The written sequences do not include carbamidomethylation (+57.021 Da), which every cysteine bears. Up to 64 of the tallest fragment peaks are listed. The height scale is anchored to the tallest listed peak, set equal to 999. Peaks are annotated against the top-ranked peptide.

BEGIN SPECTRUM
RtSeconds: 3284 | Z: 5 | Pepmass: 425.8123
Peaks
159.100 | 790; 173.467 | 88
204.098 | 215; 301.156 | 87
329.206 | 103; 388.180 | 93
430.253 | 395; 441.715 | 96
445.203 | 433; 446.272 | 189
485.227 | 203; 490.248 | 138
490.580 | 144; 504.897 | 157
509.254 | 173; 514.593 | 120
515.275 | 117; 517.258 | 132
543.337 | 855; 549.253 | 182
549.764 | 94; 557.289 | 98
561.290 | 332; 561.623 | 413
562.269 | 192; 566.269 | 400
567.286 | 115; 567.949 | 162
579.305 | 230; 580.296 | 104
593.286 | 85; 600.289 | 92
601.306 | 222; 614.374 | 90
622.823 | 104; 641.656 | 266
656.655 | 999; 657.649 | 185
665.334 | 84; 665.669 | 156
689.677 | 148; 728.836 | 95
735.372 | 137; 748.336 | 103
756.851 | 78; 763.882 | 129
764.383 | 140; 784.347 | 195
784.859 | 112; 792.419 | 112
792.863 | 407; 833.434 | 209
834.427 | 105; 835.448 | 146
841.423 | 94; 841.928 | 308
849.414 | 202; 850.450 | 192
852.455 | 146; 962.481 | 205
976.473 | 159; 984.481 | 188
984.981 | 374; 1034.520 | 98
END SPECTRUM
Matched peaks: 446.272 is y4; 159.100 is z1; 329.206 is z3; 430.253 is z4; 543.337 is z5; 614.374 is z6; 515.275 is z11(2+); 579.305 is z12(2+); 622.823 is z13(2+); 490.248 is z15(3+); 509.254 is z16(3+); 841.423 is z17(2+); 561.290 is z17(3+); 580.296 is z18(3+); 641.656 is z20(3+); 665.334 is z21(3+); 204.098 is c2; 388.180 is c4; 445.203 is c5; 601.306 is c6; 301.156 is c6(2+); 441.715 is c9(2+); 485.227 is c10(2+); 549.253 is c11(2+); 756.851 is c16(2+); 504.897 is c16(3+); 566.269 is c18(3+); 984.481 is c21(2+); 656.655 is c21(3+); 490.580 is z15(3+)+i; 561.623 is z17(3+)+i; 665.669 is z21(3+)+i; 984.981 is c21(2+)+i
Best hit: DASPGRGSHSQSSSPGALTLGR
Confidence in the match: almost certain, 99%
Monoisotopic mass: 2124.0308 Da | Mass error: -2.7 ppm | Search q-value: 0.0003 | Measured neutral mass: 2124.025 Da

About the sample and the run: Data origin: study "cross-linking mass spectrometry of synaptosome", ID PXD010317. The analysed material came from Mus musculus. Conditions of this sample: run type: fraction series; strain: C57BL/6; material: hippocampus; extract: synaptosome fraction; treatment: DSSO cross-linking; fraction: SCX fraction 17. Digestion enzyme: trypsin. Recorded with ETD fragmentation (instrument: LTQ Orbitrap Elite).